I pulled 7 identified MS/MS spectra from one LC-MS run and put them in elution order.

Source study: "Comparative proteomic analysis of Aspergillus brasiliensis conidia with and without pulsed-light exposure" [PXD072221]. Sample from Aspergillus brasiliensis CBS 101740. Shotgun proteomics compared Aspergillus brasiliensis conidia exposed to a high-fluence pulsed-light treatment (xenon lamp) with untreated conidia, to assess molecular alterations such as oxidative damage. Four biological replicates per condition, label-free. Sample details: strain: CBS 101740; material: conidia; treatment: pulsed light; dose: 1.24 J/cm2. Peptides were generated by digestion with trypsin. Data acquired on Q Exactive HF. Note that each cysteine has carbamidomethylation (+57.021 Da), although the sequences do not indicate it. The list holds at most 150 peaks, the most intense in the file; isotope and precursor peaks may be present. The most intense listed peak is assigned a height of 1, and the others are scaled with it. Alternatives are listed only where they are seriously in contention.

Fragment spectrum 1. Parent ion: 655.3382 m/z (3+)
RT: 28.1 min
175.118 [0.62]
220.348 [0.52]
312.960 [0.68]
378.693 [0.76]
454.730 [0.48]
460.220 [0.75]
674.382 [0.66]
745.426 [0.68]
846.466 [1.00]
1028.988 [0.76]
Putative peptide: YAVRHEYAQTATDVIAR, fairly confident, 90%
Marked peaks:
175.118 y1
378.693 b6++
460.220 b7++
674.382 y6
745.426 y7
846.466 y8

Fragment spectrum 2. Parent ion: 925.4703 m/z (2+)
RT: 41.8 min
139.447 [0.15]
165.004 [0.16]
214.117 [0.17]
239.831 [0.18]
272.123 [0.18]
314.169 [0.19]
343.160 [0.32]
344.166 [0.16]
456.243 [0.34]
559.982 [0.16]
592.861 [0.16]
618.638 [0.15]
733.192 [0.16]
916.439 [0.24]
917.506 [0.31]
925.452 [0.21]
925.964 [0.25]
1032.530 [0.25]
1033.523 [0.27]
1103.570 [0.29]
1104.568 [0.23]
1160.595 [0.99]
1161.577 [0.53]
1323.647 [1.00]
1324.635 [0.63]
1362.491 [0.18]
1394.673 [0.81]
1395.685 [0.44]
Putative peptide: AAAELAYGADSAVLKEDR, fairly confident, 90%
Marked peaks:
214.117 b3
272.123 internal AAE
314.169 internal AEL
343.160 b4
344.166 b4 isotope
456.243 b5
917.506 y8
1032.530 y9
1103.570 y10
1104.568 y10 isotope
1160.595 y11
1323.647 y12
1394.673 y13
1395.685 y13 isotope

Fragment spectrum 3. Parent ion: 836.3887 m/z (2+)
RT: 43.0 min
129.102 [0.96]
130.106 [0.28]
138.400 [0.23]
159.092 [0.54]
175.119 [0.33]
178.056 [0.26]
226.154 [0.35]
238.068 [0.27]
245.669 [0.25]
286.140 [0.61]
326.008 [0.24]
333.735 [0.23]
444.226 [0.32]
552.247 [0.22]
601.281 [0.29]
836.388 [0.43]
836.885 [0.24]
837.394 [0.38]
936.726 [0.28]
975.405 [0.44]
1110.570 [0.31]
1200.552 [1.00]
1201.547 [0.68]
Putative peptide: LGDWPKEYSEYER, fairly confident, 90%
Marked peaks:
159.092 immonium W
175.119 y1
226.154 internal PK
286.140 b3
836.388 prec++
836.885 prec++ isotope
837.394 prec++ 2nd isotope
975.405 y7
1200.552 y9
1201.547 y9 isotope

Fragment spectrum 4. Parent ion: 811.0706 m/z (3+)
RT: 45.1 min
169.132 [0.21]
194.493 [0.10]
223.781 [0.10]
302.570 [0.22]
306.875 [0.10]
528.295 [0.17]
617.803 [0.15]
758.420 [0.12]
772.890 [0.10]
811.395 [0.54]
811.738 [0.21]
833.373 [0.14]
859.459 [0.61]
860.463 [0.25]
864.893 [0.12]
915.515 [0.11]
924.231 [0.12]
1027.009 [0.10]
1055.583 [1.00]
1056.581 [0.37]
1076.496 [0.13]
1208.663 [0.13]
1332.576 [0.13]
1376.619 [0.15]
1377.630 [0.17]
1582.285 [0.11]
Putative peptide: EGRPYTEKDWNPVTAEQAIAR, fairly confident, 90%
Marked peaks:
528.295 y10++
758.420 y7
833.373 b7
859.459 y8
860.463 y8 isotope
1055.583 y10
1056.581 y10 isotope
1076.496 b9
1376.619 b11
1377.630 b11 isotope

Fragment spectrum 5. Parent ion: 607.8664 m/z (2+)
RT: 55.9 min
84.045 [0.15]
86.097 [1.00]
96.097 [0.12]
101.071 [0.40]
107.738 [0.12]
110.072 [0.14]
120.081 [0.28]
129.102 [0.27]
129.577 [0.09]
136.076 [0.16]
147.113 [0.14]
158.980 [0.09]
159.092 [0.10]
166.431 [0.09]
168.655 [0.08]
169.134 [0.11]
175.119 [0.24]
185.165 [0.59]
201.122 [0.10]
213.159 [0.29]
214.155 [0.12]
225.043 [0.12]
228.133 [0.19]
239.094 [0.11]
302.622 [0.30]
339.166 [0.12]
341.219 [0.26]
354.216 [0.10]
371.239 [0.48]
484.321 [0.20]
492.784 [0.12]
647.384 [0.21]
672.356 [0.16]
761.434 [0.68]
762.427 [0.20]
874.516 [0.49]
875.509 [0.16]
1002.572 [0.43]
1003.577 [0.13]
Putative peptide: IVQLNYIPVR, confident, 99%
Marked peaks:
84.045 immonium Q-NH3
86.097 immonium L/I
101.071 immonium Q
136.076 immonium Y
175.119 y1
185.165 a2
213.159 b2
228.133 internal VQ
341.219 b3
354.216 y3-NH3
371.239 y3
484.321 y4
647.384 y5
761.434 y6
874.516 y7
1002.572 y8
1003.577 y8 isotope

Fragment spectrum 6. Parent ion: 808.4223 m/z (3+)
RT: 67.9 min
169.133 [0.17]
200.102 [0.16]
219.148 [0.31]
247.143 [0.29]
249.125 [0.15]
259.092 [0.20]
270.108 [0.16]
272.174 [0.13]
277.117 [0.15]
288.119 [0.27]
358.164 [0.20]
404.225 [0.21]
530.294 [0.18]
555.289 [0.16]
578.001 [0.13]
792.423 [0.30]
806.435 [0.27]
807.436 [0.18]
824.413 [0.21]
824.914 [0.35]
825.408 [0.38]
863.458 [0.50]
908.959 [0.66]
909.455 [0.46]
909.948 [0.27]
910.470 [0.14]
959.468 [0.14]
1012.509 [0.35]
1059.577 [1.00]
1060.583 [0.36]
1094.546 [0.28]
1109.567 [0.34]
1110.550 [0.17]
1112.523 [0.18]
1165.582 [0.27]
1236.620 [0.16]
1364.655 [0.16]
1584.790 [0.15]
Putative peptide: [Acetyl]-STGLDIVHTAGAAQPVGPYSQAIK, fairly confident, 90%
Marked peaks:
200.102 internal AGA
270.108 b3-H2O
288.119 b3
530.294 y10++
806.435 y7
807.436 y7 isotope
863.458 y8
1059.577 y10
1060.583 y10 isotope
1094.546 b11
1165.582 b12
1236.620 b13

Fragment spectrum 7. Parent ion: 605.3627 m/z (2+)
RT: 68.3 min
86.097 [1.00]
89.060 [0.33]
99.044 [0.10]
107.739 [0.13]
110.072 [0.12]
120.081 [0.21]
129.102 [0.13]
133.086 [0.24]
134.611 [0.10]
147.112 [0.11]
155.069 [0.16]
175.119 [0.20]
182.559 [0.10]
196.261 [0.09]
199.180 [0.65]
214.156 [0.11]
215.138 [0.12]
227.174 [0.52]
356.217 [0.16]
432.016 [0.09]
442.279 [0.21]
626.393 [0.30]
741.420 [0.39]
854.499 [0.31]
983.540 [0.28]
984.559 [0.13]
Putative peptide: LLEIDALPAVR, confident, 99%
Marked peaks:
86.097 immonium L/I
175.119 y1
199.180 a2
227.174 b2
356.217 b3
442.279 y4
626.393 y6
741.420 y7
854.499 y8
983.540 y9